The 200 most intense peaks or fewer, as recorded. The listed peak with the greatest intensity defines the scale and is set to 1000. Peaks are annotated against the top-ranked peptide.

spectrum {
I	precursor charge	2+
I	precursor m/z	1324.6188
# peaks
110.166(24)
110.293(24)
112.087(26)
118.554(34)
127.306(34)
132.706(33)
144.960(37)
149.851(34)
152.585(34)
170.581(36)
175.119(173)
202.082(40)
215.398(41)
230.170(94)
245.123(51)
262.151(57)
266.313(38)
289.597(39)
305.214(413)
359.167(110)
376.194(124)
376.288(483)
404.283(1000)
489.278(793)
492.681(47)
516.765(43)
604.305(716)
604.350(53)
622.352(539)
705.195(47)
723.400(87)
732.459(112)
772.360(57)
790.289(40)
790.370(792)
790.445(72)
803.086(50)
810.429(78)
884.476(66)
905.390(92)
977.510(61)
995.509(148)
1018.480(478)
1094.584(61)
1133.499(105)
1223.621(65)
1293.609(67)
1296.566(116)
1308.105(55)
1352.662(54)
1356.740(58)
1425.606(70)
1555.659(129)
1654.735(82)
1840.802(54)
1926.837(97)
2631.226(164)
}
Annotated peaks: 112.087 -> immonium R-NH3 | 175.119 -> y1 | 202.082 -> internal-NS | 245.123 -> y2-NH3 | 262.151 -> y2 | 305.214 -> whole tag | 359.167 -> y3-NH3 | 376.194 -> y3 | 376.288 -> a1 | 404.283 -> b1 | 489.278 -> y4 | 604.305 -> y5 | 622.352 -> b2 | 723.400 -> b3 | 772.360 -> y7-H2O | 790.370 -> y7 | 810.429 -> b4 | 905.390 -> y8 | 977.510 -> b6-H2O | 995.509 -> b6 | 1018.480 -> y9 | 1094.584 -> b7 | 1133.499 -> y10 | 1223.621 -> b8 | 1296.566 -> y11 | 1352.662 -> b9 | 1425.606 -> y12
Possible peptides:
1. [+304.2071]-VW[+31.9898]TSGQVEEYDLDADDINSR, highly likely, 90%
PTMs: a TMTpro tag on the N-terminus and dioxidation on W2
Calculated mass: 2647.2210 Da
Cleavages seen: 17 of 19
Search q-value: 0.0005
From protein: Aquaporin-1 (Aqp1, Q02013)
Position in protein: 244-263
Protein's organism: Mus musculus
Precursor neutral mass: 2647.223 Da

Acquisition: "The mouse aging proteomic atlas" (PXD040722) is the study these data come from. Origin (species): Mus musculus. Sample conditions: strain: C57BL/6J; genotype: wild type; mixed in run: ages 6, 15, 24 and 30 months. The digest was prepared with trypsin. Recorded on Orbitrap Fusion Lumos.